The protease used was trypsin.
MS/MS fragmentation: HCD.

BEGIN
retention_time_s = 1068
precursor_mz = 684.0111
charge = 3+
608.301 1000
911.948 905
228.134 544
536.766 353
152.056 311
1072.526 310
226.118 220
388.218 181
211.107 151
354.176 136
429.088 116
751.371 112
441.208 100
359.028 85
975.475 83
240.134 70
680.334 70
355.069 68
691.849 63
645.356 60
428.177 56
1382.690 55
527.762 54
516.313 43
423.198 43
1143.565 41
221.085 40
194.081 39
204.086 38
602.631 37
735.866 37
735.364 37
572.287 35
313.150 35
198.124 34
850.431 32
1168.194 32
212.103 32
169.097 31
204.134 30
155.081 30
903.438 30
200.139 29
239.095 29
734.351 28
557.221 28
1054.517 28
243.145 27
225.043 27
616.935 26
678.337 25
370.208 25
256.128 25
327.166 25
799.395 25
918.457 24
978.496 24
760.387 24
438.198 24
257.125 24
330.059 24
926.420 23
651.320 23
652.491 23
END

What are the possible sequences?
VQPQQSPAAAPGGTDEKPSGK
Conf.: near certain

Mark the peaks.
608.301 = y19+++, 911.948 = y19++, 228.134 = b2, 536.766 = y11++, 1072.526 = y11, 226.118 = int QP, 388.218 = y4, 211.107 = b2-NH3, 354.176 = int QPQ, 441.208 = int PQQS, 975.475 = y10, 240.134 = int PAA, 691.849 = y15++, 645.356 = y6, 428.177 = int PGGTD, 1382.690 = y15, 527.762 = y11-H2O++, 516.313 = y5, 1143.565 = y12, 735.866 = y16++ isotope, 735.364 = y16++, 572.287 = y12++, 313.150 = int QSP, 198.124 = int QP-CO, 212.103 = int PGG, 169.097 = int PA, 204.134 = y2, 155.081 = int PG, 903.438 = y19-NH3++, 200.139 = a2, 557.221 = int PGGTDE, 1054.517 = y11-H2O, 678.337 = parent-NH3+++, 370.208 = y4-H2O, 256.128 = int SPA, 327.166 = int SPAA, 799.395 = y17++, 918.457 = y9, 978.496 = b10, 760.387 = y7, 257.125 = int QQ